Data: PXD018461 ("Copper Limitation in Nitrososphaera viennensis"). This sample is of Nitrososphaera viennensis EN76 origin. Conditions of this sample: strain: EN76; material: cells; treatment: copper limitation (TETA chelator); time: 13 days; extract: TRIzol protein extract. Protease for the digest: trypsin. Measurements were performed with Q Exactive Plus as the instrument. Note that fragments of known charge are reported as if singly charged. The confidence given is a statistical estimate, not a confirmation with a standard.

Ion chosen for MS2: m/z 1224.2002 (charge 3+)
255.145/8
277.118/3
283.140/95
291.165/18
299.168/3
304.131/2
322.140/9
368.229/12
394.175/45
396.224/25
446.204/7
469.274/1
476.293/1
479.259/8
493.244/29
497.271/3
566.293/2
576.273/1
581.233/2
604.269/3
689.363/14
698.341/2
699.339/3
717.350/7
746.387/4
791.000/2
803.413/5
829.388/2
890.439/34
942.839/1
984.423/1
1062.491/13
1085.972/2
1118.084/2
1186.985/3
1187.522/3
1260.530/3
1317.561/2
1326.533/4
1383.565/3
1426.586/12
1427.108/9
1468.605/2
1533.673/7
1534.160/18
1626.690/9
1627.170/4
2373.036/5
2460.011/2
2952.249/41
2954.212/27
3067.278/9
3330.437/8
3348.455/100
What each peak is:
mz,ion
283.14,int PGQ
394.18,y4
890.44,y10
493.24,y5
2954.21,y30
396.22,int PGQI
1534.16,y31++
291.17,y3
689.36,y7
1062.49,y12
1427.11,y29++
3067.28,y31
1626.69,y33++
322.14,b3
717.35,b7
446.20,int YPGQ
803.41,y9
746.39,y8
1383.57,y28++
1187.52,y25++
604.27,b6
497.27,int PGQIT
699.34,b7-H2O
1468.61,y30-H2O++
304.13,b3-H2O
1317.56,y27-H2O++
576.27,a6
Interpretation: SAYPGQITSNMFCAGYLEGGKDSCQGDSGGPVVCSGK
Est. probability: 90%
Other contenders: nothing close
Modifications: none
Elemental formula: C153H236N42O55S4
Mass error: -1.5 ppm
Share of listed intensity explained: 63%
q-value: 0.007
Protein's organism: Bos taurus
Neutral mass: 3669.579 Da